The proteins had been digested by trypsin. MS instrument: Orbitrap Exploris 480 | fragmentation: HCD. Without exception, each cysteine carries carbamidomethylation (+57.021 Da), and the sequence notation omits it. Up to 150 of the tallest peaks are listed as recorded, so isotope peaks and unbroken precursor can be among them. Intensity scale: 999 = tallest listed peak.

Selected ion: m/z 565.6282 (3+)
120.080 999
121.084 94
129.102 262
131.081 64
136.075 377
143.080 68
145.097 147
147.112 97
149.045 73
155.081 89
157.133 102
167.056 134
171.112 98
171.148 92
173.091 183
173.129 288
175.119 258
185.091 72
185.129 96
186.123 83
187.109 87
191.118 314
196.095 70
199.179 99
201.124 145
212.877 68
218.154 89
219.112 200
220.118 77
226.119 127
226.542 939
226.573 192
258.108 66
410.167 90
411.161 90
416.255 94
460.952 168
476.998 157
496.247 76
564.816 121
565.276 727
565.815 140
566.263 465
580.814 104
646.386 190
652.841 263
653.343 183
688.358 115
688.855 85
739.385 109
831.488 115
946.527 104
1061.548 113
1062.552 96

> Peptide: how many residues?
Number of residues: 17.

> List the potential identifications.
1) FATAGSVDDGKSTLIGR | very high, 99%

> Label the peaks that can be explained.
y(1) at 175.119; y(6) at 646.386; y(8) at 831.488; y(8)++ at 416.255; y(9) at 946.527; y(10) at 1061.548; y(11)++ at 580.814; y(13)++ at 652.841; y(14)++ at 688.358; b(2) at 219.112; a(2) at 191.118; immonium F at 120.080; immonium F iso1 at 121.084; b(2) iso1 at 220.118; y(13)++ iso1 at 653.343; y(14)++ iso1 at 688.855; y(10) iso1 at 1062.552

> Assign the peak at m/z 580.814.
Peak at m/z 580.814, assigned y(11)++: the last 11 residues (VDDGKSTLIGR), charge 2+.

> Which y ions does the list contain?
y1, y6, y8, y9, y10, y11, y13 and y14.

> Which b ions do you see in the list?
b2.